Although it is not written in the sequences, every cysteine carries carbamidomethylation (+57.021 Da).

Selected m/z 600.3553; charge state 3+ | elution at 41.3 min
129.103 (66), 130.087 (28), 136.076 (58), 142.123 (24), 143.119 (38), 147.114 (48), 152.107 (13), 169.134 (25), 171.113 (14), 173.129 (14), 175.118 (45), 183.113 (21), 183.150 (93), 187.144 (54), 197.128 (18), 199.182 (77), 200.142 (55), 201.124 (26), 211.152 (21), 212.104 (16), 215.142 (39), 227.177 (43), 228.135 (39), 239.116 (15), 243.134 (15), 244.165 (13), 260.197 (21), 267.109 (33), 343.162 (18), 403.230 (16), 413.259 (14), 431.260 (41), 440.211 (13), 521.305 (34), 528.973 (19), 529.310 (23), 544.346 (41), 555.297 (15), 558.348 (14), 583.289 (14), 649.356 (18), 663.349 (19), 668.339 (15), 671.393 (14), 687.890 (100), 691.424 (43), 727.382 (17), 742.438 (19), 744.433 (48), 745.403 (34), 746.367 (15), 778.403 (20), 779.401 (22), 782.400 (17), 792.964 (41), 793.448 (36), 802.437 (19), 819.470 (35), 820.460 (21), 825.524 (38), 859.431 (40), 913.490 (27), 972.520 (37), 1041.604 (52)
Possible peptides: {"LTPIGYIPK(me)EDALNLK": 0.85}
Elemental formula: C84H139N19O24
Calculated monoisotopic mass: 1798.0240 Da
Mass error: +11.1 ppm
Share of listed intensity explained: 34%
Bonds covered: 8 of 15
Source protein: Phosphoenolpyruvate carboxykinase, cytosolic [GTP] (PCK1, P35558)
Organism: Homo sapiens
Observed mass: 1798.044 Da
Residues the ladder does not order: L1-T2, G5-I7, P8-K9, E10-A12, L13-N14
Peak labels: 147.114 = y_1, 260.197 = y_2, 244.165 = y_4++, 802.437 = y_7, 1041.604 = y_9, 521.305 = y_9++, 687.890 = y_12++, 744.433 = y_13++, 792.964 = y_14++, 528.973 = y_14+++, 215.142 = b_2, 129.103 = y_1-H2O, 130.087 = y_1-NH3, 197.128 = b_2-H2O, 187.144 = a_2, 136.076 = imm. Y, 529.310 = y_14+++ M+1

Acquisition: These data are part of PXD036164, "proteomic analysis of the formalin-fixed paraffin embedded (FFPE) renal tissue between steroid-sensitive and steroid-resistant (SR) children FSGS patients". The sample was sourced from Homo sapiens. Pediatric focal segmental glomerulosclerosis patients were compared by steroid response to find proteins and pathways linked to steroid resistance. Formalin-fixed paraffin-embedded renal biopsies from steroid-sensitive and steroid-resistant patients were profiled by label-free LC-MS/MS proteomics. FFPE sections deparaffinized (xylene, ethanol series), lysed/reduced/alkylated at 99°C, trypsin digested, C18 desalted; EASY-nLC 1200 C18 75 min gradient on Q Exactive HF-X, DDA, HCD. The sample: material: kidney biopsy, formalin-fixed paraffin-embedded; clinical group: focal segmental glomerulosclerosis (children). The peptides come from proteins digested with trypsin. Fragmentation was done with HCD.